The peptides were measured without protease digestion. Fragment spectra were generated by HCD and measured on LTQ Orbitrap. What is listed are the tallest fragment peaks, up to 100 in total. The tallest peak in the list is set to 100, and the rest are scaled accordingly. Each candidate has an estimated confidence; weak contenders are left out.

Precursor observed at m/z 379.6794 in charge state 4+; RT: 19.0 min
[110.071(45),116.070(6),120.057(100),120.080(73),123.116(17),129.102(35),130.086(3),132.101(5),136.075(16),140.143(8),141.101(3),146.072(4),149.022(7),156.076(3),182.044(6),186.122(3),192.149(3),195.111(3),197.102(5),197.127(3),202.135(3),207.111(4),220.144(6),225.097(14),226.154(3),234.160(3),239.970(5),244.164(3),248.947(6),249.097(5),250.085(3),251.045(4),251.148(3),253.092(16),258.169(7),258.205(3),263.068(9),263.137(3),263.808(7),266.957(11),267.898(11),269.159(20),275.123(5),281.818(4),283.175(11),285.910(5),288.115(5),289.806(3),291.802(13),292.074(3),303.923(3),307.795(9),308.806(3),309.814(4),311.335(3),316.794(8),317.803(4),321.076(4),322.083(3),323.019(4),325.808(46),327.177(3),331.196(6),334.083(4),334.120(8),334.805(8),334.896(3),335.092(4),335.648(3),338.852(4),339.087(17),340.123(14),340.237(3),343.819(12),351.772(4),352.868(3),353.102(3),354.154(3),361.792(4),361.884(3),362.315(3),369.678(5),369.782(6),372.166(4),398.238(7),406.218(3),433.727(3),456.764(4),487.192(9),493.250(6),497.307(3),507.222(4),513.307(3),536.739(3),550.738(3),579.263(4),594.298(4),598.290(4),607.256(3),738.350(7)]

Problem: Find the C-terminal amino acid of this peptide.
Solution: L/I, that is, leucine or isoleucine.

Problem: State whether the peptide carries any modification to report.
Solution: No modification to report.

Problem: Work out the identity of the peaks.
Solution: y(1) = 132.10 | y(2) = 269.16 | y(3) = 406.22 | y(3)^3+ = 136.08 | y(4) = 493.25 | y(5) = 594.30 | y(7) = 738.35 | y(7)^2+ = 369.68 | y(8)^2+ = 433.73 | b(3) = 372.17 | b(4) = 487.19 | y(2)-18 = 251.15 | b(3)-18 = 354.15 | a(2) = 207.11 | internal SHD = 340.12 | immonium H = 110.07 | immonium F = 120.08

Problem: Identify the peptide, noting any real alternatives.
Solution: FSHDYKGSTSHHL
Estimated confidence: 0.99

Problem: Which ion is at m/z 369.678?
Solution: m/z 369.678 is labelled y(7)^2+, which refers to the last 7 residues (GSTSHHL), charge 2+.

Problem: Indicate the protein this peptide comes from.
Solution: Apolipoprotein B-100 (APOB, P04114), residues 1942 to 1954.

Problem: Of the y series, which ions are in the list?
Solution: y1, y2, y3, y4, y5, y7 and y8.

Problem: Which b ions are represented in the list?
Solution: b3 and b4.